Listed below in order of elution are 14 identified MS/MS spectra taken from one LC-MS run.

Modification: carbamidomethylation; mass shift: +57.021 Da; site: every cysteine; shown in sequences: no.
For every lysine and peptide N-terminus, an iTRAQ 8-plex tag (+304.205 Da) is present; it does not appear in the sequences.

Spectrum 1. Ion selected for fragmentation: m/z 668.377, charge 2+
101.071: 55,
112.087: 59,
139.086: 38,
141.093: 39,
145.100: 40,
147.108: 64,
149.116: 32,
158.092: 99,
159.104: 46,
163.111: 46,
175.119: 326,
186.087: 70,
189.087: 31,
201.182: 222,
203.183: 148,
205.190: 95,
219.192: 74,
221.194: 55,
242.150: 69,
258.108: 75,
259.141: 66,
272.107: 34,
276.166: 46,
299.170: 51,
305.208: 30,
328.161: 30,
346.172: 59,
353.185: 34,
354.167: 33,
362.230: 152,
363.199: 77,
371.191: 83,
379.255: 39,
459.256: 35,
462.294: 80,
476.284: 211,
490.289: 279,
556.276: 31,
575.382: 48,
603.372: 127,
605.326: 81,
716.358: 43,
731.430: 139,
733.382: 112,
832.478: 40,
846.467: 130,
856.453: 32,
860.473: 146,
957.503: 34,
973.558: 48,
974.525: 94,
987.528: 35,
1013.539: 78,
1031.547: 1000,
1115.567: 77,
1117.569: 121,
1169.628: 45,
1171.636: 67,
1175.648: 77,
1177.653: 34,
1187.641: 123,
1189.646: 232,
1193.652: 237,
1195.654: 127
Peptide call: GQLQELSTR
Confidence: 99%
Competing matches: -
Observed mass: 1334.739 Da
Matched peaks: Q immonium at 101.071; R-NH3 immonium at 112.087; y1-NH3 at 158.092; y1 at 175.119; y2-NH3 at 259.141; y2 at 276.166; y3-NH3 at 346.172; b1 at 362.230; y3 at 363.199; int. LQE at 371.191; y4-NH3 at 459.256; a2 at 462.294; y4 at 476.284; b2 at 490.289; a3 at 575.382; b3 at 603.372; y5 at 605.326; y6-NH3 at 716.358; b4 at 731.430; y6 at 733.382; a5 at 832.478; y7 at 846.467; b5 at 860.473; y8-NH3 at 957.503; b6 at 973.558; y8 at 974.525

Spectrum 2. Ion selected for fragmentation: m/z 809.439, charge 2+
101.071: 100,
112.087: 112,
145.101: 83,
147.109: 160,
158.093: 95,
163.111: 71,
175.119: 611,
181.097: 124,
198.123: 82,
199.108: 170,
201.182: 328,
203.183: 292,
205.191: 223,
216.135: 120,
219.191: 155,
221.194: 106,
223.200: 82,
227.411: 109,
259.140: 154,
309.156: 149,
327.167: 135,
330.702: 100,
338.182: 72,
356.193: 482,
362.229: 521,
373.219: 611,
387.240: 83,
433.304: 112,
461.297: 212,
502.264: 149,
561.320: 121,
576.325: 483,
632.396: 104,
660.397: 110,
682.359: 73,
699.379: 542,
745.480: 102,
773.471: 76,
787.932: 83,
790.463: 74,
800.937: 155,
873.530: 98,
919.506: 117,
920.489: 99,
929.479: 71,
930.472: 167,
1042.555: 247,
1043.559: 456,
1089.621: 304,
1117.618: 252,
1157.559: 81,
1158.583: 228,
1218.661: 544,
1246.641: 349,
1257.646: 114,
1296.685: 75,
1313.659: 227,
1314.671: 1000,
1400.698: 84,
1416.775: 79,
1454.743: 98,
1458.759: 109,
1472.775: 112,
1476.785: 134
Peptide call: GVDLTEPTQPTR
Confidence: 99%
Competing matches: -
Protein's organism: Capra hircus
Observed mass: 1616.863 Da
Matched peaks: Q immonium at 101.071; R-NH3 immonium at 112.087; y1-NH3 at 158.093; y1 at 175.119; y2-NH3 at 259.140; int. PTQ-H2O at 309.156; int. PTQ at 327.167; y3-NH3 at 356.193; b1 at 362.229; y3 at 373.219; a2 at 433.304; b2 at 461.297; b3 at 576.325; y6-NH3 at 682.359; y6 at 699.379; b5 at 790.463; parent-NH3^2 at 800.937; b6 at 919.506; y8 at 929.479; y9 at 1042.555; b8 at 1117.618; y10 at 1157.559

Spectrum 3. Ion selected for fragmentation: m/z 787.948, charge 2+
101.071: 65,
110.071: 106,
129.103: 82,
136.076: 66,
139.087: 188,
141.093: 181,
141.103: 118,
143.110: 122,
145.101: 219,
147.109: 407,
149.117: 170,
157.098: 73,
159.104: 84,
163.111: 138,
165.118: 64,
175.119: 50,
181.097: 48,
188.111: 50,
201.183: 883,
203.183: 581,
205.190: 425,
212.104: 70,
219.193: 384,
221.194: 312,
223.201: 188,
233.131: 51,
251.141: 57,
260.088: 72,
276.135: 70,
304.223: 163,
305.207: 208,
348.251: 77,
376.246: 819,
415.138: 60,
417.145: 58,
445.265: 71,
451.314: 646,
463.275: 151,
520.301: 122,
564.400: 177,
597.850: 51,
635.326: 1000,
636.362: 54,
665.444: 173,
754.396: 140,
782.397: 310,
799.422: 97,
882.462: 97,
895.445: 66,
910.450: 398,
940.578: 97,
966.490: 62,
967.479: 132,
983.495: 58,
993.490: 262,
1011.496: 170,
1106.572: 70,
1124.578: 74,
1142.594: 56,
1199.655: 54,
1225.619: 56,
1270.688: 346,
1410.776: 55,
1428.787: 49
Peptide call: ASGDFQTIK
Confidence: 99%
Competing matches: -
Observed mass: 1573.881 Da
Matched peaks: Q immonium at 101.071; int. SGD at 260.088; a1 at 348.251; b1 at 376.246; b2-H2O at 445.265; y1 at 451.314; b2 at 463.275; b3 at 520.301; y2 at 564.400; b4 at 635.326; y3 at 665.444; a5 at 754.396; b5 at 782.397; b6 at 910.450; y5 at 940.578; b7-H2O at 993.490; b7 at 1011.496; b8-H2O at 1106.572; b8 at 1124.578; y8 at 1199.655

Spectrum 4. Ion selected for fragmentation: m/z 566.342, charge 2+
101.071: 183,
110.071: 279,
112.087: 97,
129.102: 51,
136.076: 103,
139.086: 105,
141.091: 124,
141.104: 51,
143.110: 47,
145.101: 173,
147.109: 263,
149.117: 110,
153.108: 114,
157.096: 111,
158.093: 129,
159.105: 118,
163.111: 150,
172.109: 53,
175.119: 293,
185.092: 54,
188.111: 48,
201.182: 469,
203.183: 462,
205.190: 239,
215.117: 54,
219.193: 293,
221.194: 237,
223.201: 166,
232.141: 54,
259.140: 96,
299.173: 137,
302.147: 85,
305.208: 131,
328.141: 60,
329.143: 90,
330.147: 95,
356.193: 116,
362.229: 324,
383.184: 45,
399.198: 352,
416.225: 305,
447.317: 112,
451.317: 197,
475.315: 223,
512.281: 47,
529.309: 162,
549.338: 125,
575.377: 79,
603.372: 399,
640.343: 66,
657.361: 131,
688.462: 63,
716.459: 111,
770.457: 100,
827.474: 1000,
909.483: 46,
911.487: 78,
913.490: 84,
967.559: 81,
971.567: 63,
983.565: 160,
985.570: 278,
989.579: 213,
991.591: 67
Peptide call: GLQLPSGR
Confidence: 99%
Competing matches: -
Protein's organism: Capra hircus
Observed mass: 1130.669 Da
Matched peaks: Q immonium at 101.071; R-NH3 immonium at 112.087; y1-NH3 at 158.093; y1 at 175.119; y2-NH3 at 215.117; y2 at 232.141; y3-NH3 at 302.147; b1 at 362.229; y4-NH3 at 399.198; y4 at 416.225; a2 at 447.317; b2 at 475.315; y5-NH3 at 512.281; y5 at 529.309; a3 at 575.377; b3 at 603.372; y6-NH3 at 640.343; y6 at 657.361; a4 at 688.462; b4 at 716.459; y7 at 770.457

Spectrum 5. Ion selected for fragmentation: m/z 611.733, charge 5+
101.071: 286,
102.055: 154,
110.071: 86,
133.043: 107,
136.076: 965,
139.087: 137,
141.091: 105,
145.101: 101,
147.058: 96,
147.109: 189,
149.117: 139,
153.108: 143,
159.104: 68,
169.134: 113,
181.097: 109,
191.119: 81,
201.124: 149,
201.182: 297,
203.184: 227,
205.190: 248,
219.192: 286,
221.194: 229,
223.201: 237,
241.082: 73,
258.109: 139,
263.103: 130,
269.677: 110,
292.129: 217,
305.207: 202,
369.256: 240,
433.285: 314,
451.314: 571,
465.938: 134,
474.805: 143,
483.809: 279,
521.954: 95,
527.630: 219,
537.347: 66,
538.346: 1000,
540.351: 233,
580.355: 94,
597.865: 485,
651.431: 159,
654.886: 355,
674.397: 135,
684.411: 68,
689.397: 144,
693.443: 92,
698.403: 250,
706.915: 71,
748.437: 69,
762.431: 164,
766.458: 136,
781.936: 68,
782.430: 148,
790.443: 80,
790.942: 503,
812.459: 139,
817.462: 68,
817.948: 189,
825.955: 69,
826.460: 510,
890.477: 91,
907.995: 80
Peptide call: KQTIDNSQGAYQEAFNISK
Confidence: 99%
Competing matches: -
Protein's organism: Capra hircus
Observed mass: 3053.629 Da
Matched peaks: Q immonium at 101.071; E immonium at 102.055; Y immonium at 136.076; int. IS at 201.124; int. QE at 258.109; y2^2 at 269.677; int. YQ at 292.129; b1^2 at 369.256; b2^2 at 433.285; y1 at 451.314; b3-H2O^2 at 474.805; b3^2 at 483.809; y2 at 538.346; b4^2 at 540.351; b5^2 at 597.865; y3 at 651.431; b6^2 at 654.886; b7-H2O^2 at 689.397; b7^2 at 698.403; b8^2 at 762.431; b9-H2O^2 at 781.936; b9-NH3^2 at 782.430; b9^2 at 790.942; b10-H2O^2 at 817.462; b10-NH3^2 at 817.948; b10^2 at 826.460; b11^2 at 907.995

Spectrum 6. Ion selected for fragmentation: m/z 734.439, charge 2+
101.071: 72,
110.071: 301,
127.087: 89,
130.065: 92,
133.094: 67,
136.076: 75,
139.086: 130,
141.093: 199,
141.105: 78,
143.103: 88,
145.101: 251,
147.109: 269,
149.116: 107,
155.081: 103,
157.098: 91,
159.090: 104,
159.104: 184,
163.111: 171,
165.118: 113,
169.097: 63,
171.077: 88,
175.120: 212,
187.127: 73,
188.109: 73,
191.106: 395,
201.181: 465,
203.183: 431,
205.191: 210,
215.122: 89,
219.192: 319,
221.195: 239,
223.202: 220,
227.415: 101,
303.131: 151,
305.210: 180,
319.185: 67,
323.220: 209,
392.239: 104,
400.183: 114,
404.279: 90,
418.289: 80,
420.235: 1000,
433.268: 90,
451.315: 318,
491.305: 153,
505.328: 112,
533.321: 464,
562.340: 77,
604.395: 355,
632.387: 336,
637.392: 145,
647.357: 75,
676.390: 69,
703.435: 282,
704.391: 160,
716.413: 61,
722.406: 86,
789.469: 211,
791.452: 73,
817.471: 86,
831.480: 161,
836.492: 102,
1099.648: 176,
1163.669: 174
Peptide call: DLVAQWK
Confidence: 95%
Competing matches: -
Protein's organism: Capra hircus
Observed mass: 1466.863 Da
Matched peaks: Q immonium at 101.071; W immonium at 159.090; whole tag at 305.210; a1 at 392.239; b1 at 420.235; y1 at 451.315; a2 at 505.328; b2 at 533.321; a3 at 604.395; b3 at 632.387; y2 at 637.392; b5 at 831.480; y4 at 836.492

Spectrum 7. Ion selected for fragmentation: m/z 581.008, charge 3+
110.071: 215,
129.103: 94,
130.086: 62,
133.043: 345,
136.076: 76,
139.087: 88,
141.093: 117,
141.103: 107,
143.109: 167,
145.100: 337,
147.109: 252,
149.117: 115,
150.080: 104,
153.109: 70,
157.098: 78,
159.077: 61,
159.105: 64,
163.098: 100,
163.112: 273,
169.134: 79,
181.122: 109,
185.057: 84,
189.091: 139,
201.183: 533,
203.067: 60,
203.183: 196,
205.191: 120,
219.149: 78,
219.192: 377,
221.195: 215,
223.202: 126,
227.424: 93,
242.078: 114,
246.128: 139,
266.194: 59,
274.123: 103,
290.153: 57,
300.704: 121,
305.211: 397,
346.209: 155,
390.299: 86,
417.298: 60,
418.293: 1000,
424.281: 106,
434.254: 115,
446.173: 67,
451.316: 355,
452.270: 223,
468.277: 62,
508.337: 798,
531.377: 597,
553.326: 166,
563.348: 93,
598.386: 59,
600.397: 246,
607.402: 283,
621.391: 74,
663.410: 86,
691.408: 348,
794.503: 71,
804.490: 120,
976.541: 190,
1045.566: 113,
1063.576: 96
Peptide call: IICLGDSAVGK
Confidence: 99%
Competing matches: -
Observed mass: 1740.002 Da
Matched peaks: C(cam) immonium at 133.043; whole tag at 305.211; a1 at 390.299; b1 at 418.293; y1 at 451.316; y2 at 508.337; b2 at 531.377; y3 at 607.402; a3 at 663.410; b3 at 691.408; b4 at 804.490; b6 at 976.541; b7-H2O at 1045.566; b7 at 1063.576

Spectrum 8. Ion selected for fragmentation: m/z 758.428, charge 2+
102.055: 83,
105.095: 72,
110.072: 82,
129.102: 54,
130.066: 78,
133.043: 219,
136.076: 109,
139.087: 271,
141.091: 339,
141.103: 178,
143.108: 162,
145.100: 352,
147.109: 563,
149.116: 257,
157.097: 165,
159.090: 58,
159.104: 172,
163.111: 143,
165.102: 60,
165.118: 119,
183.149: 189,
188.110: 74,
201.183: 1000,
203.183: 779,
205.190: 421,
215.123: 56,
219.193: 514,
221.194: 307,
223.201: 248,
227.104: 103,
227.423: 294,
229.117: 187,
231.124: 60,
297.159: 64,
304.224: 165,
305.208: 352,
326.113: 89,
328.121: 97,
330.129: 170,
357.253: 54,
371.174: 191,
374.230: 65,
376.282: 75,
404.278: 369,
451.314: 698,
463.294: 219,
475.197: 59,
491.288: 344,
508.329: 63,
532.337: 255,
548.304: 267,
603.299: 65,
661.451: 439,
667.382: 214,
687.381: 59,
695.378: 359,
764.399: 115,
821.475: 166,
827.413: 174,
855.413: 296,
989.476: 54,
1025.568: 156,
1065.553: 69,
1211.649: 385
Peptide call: WGFCPIK
Confidence: 95%
Competing matches: -
Observed mass: 1514.841 Da
Matched peaks: C(cam) immonium at 133.043; W immonium at 159.090; whole tag at 305.208; int. CPI at 371.174; y1 at 451.314; a1 at 463.294; b1 at 491.288; b2 at 548.304; y3 at 661.451; a3 at 667.382; b3 at 695.378; y4 at 821.475; a4 at 827.413; b4 at 855.413; y6 at 1025.568; b6 at 1065.553

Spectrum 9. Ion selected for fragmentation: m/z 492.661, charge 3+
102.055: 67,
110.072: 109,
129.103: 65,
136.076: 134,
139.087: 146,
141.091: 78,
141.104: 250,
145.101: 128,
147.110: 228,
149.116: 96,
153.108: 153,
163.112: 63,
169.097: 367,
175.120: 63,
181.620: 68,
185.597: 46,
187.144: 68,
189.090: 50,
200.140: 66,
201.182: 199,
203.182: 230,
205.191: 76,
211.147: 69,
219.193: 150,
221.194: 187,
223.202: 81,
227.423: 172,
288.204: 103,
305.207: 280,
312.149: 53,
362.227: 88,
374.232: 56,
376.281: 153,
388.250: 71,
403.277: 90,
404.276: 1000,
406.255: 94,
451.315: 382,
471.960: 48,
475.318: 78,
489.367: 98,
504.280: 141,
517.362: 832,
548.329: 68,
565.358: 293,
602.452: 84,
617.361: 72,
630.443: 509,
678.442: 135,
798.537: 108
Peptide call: VLLPAINK
Confidence: 99%
Competing matches: -
Observed mass: 1474.961 Da
Matched peaks: int. PA at 169.097; a1 at 376.281; b1 at 404.276; y1 at 451.315; a2 at 489.367; b2 at 517.362; y2-NH3 at 548.329; y2 at 565.358; a3 at 602.452; b3 at 630.443; y3 at 678.442; b5 at 798.537

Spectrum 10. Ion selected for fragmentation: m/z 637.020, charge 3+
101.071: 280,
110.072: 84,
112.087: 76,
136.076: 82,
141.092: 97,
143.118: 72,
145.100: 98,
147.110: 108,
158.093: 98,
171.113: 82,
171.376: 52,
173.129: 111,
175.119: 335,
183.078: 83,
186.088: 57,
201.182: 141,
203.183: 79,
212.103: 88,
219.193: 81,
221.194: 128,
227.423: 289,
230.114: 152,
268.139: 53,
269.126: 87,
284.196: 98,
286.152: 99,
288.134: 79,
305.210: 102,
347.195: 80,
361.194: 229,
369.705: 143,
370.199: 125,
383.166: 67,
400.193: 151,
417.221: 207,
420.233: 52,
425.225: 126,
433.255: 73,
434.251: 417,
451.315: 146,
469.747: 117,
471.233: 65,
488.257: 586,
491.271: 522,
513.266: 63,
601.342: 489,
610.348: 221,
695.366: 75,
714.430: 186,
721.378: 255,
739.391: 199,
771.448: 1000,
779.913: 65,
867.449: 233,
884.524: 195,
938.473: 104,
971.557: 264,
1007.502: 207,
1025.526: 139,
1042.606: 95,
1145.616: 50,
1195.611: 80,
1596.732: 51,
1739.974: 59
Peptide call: EGFTQASLGLLANQR
Confidence: 99%
Competing matches: -
Observed mass: 1908.038 Da
Matched peaks: Q immonium at 101.071; R-NH3 immonium at 112.087; int. LG-CO at 143.118; y1-NH3 at 158.093; int. LG at 171.113; y1 at 175.119; int. AN at 186.088; int. TQ-H2O at 212.103; int. TQ at 230.114; int. LGL at 284.196; y2-NH3 at 286.152; whole tag at 305.210; y3-NH3 at 400.193; y3 at 417.221; b1 at 434.251; y4-NH3 at 471.233; y4 at 488.257; b2 at 491.271; y5 at 601.342; a3 at 610.348; y6 at 714.430; b4-H2O at 721.378; b4 at 739.391; y7 at 771.448; b5 at 867.449; y8 at 884.524; b6 at 938.473; y9 at 971.557; b7-H2O at 1007.502; b7 at 1025.526; y10 at 1042.606; b9 at 1195.611

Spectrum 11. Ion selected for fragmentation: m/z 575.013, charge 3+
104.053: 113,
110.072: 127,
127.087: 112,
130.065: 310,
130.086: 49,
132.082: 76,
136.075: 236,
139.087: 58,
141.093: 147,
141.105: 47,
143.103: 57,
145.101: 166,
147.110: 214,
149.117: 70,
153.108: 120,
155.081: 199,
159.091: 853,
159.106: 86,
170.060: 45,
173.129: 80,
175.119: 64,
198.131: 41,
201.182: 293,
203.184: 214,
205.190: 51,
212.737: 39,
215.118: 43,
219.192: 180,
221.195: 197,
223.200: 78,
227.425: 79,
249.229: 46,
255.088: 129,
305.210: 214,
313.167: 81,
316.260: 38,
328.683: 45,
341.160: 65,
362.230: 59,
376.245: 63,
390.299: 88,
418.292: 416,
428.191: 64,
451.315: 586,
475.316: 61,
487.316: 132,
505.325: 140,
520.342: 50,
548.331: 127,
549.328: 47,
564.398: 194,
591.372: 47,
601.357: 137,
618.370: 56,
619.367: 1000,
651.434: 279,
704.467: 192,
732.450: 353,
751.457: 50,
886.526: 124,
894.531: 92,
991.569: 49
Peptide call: LSNLPGWSLK
Confidence: 99%
Competing matches: -
Observed mass: 1722.017 Da
Matched peaks: int. PG-CO at 127.087; int. PG at 155.081; W immonium at 159.091; whole tag at 305.210; int. PGW at 341.160; a1 at 390.299; b1 at 418.292; int. PGWS at 428.191; y1 at 451.315; b2-H2O at 487.316; b2 at 505.325; y2 at 564.398; a3 at 591.372; b3-H2O at 601.357; b3 at 619.367; y3 at 651.434; b4 at 732.450; b6 at 886.526; y5 at 894.531

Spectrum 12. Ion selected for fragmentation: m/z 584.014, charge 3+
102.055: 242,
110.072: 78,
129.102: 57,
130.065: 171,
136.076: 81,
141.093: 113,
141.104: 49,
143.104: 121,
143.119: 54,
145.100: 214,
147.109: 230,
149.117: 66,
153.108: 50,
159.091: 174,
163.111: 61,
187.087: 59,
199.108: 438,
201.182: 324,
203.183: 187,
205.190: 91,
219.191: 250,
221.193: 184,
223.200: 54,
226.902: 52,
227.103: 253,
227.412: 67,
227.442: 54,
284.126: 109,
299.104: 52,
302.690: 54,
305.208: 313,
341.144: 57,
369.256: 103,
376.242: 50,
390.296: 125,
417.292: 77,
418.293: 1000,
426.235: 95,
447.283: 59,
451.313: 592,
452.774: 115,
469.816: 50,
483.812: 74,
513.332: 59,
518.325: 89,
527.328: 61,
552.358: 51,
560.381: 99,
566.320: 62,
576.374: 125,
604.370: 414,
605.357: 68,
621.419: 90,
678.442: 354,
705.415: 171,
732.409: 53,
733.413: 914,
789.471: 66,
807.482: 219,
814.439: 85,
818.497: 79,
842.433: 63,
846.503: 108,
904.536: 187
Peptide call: IWEIPEGGLK
Confidence: 99%
Competing matches: -
Observed mass: 1749.020 Da
Matched peaks: E immonium at 102.055; W immonium at 159.091; int. PE-CO at 199.108; int. PE at 227.103; whole tag at 305.208; int. PEGG at 341.144; a1 at 390.296; b1 at 418.293; y1 at 451.313; y6^2 at 452.774; a2 at 576.374; b2 at 604.370; y3 at 621.419; y4 at 678.442; a3 at 705.415; b3 at 733.413; y5-H2O at 789.471; y5 at 807.482; a4 at 818.497; b4 at 846.503; y6 at 904.536

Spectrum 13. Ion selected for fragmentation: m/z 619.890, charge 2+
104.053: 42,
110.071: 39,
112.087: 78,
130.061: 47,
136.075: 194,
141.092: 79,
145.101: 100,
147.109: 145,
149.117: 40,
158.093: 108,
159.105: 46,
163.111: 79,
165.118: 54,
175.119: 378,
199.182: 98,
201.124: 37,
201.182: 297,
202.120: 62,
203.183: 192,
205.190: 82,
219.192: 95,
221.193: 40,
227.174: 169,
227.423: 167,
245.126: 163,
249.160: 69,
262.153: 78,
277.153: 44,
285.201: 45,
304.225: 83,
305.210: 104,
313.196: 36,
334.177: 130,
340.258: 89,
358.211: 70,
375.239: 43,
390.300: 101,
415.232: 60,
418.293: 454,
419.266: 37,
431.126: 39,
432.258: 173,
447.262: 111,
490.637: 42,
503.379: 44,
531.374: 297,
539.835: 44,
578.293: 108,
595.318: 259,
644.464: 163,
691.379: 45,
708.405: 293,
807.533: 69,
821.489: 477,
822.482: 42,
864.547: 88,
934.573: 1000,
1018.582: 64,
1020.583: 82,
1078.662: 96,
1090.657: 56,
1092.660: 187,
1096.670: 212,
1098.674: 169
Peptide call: LLLYGLSR
Confidence: 99%
Competing matches: -
Protein's organism: Capra hircus
Observed mass: 1237.765 Da
Matched peaks: R-NH3 immonium at 112.087; Y immonium at 136.075; y1-NH3 at 158.093; y1 at 175.119; int. LL-CO at 199.182; int. LS at 201.124; int. LL at 227.174; y2-NH3 at 245.126; int. LY-CO at 249.160; y2 at 262.153; int. LY at 277.153; int. LYG at 334.177; y3-NH3 at 358.211; y3 at 375.239; a1 at 390.300; y4-NH3 at 415.232; b1 at 418.293; y4 at 432.258; int. LLYG at 447.262; a2 at 503.379; b2 at 531.374; y5-NH3 at 578.293; y5 at 595.318; b3 at 644.464; y6-NH3 at 691.379; y6 at 708.405; b4 at 807.533; y7 at 821.489; b5 at 864.547

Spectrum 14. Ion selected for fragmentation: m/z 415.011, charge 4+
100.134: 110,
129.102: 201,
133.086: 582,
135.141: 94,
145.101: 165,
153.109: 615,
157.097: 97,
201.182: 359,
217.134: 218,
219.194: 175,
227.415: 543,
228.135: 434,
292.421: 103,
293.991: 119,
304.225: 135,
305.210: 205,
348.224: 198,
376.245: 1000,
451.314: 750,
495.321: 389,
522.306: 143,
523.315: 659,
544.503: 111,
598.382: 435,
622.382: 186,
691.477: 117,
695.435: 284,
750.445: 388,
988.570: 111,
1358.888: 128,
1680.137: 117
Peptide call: AFVAGVLPFK
Confidence: 99%
Competing matches: -
Observed mass: 1656.015 Da
Matched peaks: int. GV-CO at 129.102; int. GV at 157.097; int. VAG at 228.135; whole tag at 305.210; y3^2 at 348.224; b1 at 376.245; y1 at 451.314; a2 at 495.321; b2 at 523.315; y2 at 598.382; b3 at 622.382; y3 at 695.435; b5 at 750.445

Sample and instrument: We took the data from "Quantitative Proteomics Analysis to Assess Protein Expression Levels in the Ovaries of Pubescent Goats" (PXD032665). The biological material was derived from Capra hircus. Sample conditions: strain: Anhui white goat; material: ovary; itraq mix: prepubertal and pubertal ovaries. enzyme=trypsin. The data come from Q Exactive HF.